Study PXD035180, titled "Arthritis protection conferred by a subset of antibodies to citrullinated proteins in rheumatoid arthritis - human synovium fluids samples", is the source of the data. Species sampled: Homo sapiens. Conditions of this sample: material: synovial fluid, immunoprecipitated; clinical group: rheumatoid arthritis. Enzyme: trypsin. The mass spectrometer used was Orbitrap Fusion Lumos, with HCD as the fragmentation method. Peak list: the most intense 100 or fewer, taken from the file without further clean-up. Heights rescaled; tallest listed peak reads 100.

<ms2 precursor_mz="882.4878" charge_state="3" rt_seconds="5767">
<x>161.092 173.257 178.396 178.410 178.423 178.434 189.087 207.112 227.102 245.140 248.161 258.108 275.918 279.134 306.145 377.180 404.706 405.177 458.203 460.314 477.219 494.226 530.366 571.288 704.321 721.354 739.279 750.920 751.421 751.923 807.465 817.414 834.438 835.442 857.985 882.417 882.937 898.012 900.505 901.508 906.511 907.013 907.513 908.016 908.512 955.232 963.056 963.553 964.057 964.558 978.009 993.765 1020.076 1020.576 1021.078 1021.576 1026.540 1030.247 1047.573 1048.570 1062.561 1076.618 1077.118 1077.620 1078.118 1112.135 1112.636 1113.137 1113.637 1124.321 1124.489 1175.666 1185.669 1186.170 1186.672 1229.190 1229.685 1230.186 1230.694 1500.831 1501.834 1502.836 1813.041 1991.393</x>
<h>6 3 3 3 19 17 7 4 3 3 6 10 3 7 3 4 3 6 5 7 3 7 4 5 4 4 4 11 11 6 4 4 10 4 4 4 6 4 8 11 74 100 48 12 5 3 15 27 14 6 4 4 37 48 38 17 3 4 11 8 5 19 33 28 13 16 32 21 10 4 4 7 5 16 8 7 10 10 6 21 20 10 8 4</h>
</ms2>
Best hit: TSSFALNLPTLPEVKFPEVDVLTK
ID confidence: confident, 99%
Elemental formula: C123H197N27O37
Calculated mass: 2644.4364 Da
Explained intensity: 82%
From protein: Apolipoprotein B-100 (APOB, P04114)
Protein positions: 3776-3799
Species: Homo sapiens
Observed mass: 2644.442 Da
What each peak is: 161.092 is a2; 189.087 is b2; 227.102 is int. PE; 248.161 is y2; 258.108 is b3-H2O; 306.145 is int. SFA; 405.177 is b4-H2O; 460.314 is y4; 494.226 is b5; 704.321 is b7-NH3; 721.354 is b7; 750.920 is y13²⁺; 751.421 is y13²⁺+i; 751.923 is y13²⁺+2i; 807.465 is y14²⁺; 817.414 is b8-NH3; 834.438 is b8; 835.442 is b8+i; 857.985 is y15²⁺; 900.505 is y8; 906.511 is y16²⁺; 907.013 is y16²⁺+i; 907.513 is y16²⁺+2i; 908.016 is y16²⁺+3i; 963.056 is y17²⁺; 963.553 is y17²⁺+i; 964.057 is y17²⁺+2i; 964.558 is y17²⁺+3i; 978.009 is b18-NH3²⁺; 1020.076 is y18²⁺; 1020.576 is y18²⁺+i; 1021.078 is y18²⁺+2i; 1021.576 is y18²⁺+3i; 1047.573 is y9; 1048.570 is y9+i; 1076.618 is y19²⁺; 1077.118 is y19²⁺+i; 1077.620 is y19²⁺+2i; 1078.118 is y19²⁺+3i; 1112.135 is y20²⁺; 1112.636 is y20²⁺+i; 1113.137 is y20²⁺+2i; 1113.637 is y20²⁺+3i; 1175.666 is y10; 1185.669 is y21²⁺; 1229.190 is y22²⁺; 1229.685 is y22²⁺+i; 1230.186 is y22²⁺+2i; 1230.694 is y22²⁺+3i; 1500.831 is y13; 1501.834 is y13+i; 1502.836 is y13+2i